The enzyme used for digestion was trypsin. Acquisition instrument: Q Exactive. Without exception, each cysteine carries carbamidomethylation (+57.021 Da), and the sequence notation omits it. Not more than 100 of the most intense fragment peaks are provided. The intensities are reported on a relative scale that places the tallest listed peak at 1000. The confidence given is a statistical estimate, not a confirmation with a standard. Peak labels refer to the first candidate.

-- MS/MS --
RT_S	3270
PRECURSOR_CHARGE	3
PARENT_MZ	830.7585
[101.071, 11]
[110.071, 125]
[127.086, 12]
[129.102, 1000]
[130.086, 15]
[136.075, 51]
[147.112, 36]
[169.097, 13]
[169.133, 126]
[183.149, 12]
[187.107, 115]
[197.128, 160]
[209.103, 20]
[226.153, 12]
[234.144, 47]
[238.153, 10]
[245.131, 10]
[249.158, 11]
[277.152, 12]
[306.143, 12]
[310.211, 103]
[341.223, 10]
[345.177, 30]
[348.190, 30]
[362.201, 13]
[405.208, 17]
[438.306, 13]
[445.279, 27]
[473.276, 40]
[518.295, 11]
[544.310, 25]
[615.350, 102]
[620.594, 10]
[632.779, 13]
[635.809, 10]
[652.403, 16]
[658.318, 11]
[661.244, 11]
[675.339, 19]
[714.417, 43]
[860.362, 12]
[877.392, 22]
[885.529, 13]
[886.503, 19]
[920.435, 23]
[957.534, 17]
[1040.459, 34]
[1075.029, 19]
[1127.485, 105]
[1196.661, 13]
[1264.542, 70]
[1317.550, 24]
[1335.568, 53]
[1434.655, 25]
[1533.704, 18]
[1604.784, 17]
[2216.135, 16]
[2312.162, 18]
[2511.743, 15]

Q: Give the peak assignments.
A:
mz,ion
147.112,y1 +K
234.144,y2 +S
362.201,y3 +Q
675.339,y6 +ANQ
877.392,y8 +SD
1040.459,y9 +Y
1127.485,y10 +S
1264.542,y11 +H
632.779,y11^2+
1335.568,y12 +A
1434.655,y13 +V
1533.704,y14 +V
1604.784,y15 +A
652.403,b6
886.503,b8 +YA
957.534,b9 +A
129.102,y1-H2O
130.086,y1-NH3
345.177,y3-NH3
658.318,y6-NH3
860.362,y8-NH3
187.107,a2
306.143,internal YAA
310.211,internal PVL
348.190,internal LYA
405.208,internal YAAV
438.306,internal KPVL
473.276,internal PVLY
544.310,internal PVLYA
615.350,internal PVLYAA
101.071,immonium Q
110.071,immonium H
136.075,immonium Y

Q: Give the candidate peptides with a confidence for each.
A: DVKPVLYAAVVAHSYSDANQQSK
Match probability: 0.99

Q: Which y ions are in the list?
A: y1, y2, y3, y6, y8, y9, y10, y11, y12, y13, y14 and y15.

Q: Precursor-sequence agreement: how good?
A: A theoretical m/z of 830.7590 puts the error at -0.6 ppm.

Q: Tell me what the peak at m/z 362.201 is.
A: That peak, m/z 362.201, is y3: the last 3 residues (QSK), charge 1+.

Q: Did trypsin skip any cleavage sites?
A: Missed sites: 0.